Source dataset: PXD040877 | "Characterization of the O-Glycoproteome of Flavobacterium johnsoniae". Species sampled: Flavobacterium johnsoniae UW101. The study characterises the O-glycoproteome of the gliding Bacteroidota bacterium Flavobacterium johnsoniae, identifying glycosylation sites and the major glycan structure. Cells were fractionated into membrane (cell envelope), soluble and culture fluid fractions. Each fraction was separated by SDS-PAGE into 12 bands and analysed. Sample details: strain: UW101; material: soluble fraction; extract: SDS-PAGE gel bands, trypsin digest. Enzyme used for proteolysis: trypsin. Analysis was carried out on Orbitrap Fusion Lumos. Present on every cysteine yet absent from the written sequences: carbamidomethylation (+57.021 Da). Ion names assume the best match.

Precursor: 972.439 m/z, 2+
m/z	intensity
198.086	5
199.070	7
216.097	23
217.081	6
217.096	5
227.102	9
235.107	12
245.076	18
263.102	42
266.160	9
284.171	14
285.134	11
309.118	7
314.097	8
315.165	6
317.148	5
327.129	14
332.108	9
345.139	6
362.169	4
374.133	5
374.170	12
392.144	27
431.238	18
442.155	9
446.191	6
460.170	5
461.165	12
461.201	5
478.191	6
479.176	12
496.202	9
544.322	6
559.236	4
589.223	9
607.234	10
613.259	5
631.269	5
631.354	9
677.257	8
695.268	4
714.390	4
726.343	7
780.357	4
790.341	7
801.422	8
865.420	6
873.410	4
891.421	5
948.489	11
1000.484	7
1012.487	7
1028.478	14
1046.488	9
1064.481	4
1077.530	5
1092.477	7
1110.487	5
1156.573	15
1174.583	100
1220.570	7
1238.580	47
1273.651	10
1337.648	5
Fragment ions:
284.171	y2 +HK
431.238	y3 +F
544.322	y4 +I
631.354	y5 +S
865.420	y7 +SM[+15.9949]
1012.487	y8 +F
1238.580	y10 +PE
1337.648	y11 +V
263.102	b2 +FD
392.144	b3 +E
479.176	b4 +S
607.234	b5 +Q
266.160	y2-H2O
714.390	y6-CH4SO
801.422	y7-CH4SO
948.489	y8-CH4SO
1077.530	y9-CH4SO
1174.583	y10-CH4SO
1220.570	y10-H2O
1273.651	y11-CH4SO
374.133	b3-H2O
461.165	b4-H2O
589.223	b5-H2O
235.107	a2
314.097	internal DES-H2O
315.165	internal SQV
327.129	internal ESQ-H2O
332.108	internal DES
345.139	internal ESQ
374.170	internal PEF
461.201	internal PEFS
695.268	internal PEFSM[+15.9949]S
Ranked matches:
1. FDESQVPEFSM[+15.9949]SIFHK (confident, 99%)
Modified residues: oxidation on M11 | Intensity explained: 65% | Backbone bonds with an ion: 11 of 15 | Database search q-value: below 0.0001 | Stretches of unproven order: F1-D2, P7-E8, S10-M11, H15-K16